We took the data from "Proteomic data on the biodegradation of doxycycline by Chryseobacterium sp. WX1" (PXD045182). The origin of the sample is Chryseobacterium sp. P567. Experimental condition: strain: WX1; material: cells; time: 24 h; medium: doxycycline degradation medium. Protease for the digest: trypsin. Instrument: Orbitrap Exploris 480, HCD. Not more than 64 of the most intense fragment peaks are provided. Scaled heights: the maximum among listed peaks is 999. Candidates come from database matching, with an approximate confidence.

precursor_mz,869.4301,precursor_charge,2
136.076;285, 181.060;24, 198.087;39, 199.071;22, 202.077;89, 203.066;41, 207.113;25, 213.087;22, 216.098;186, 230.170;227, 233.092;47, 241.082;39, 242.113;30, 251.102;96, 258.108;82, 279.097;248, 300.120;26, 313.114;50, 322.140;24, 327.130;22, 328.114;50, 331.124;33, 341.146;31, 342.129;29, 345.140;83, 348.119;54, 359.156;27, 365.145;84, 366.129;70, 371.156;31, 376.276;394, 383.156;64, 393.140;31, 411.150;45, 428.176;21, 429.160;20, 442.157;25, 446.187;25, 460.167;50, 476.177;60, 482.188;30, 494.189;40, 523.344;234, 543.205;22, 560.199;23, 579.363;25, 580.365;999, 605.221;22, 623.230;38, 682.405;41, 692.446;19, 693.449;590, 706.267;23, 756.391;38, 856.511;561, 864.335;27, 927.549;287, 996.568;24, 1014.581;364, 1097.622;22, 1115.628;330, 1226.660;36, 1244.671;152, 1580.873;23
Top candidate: YDSQETSAYLGFK(+229.16) (confident)
Monoisotopic mass: 1736.8460 Da
Precursor error: -0.2 ppm
Explained intensity: 86%
Precursor neutral mass: 1736.846 Da
Labelled peaks: 580.365 = y(3), 693.449 = y(4), 856.511 = y(5), 376.276 = y(1), 1014.581 = y(7), 1115.628 = y(8), 927.549 = y(6), 136.076 = immonium Y, 279.097 = b(2), 523.344 = y(2), 230.170 = tag ion, 216.098 = internal SQ, 1244.671 = y(9), 251.102 = a(2), 345.140 = internal SQE, 258.108 = internal QE, 366.129 = b(3), 476.177 = b(4)-18, 348.119 = b(3)-18, 313.114 = internal DSQ-18, 460.167 = internal DSQE, 203.066 = internal DS, 494.189 = b(4), 198.087 = internal SQ-18, 623.230 = b(5), 1226.660 = y(9)-18, 331.124 = internal DSQ, 341.146 = internal QET-18, 864.335 = b(8)-18, 359.156 = internal QET, 446.187 = internal SQET, 322.140 = internal SAY, 996.568 = y(7)-18, 706.267 = b(6)-18, 605.221 = b(5)-18, 1097.622 = y(8)-18, 327.130 = internal SQE-18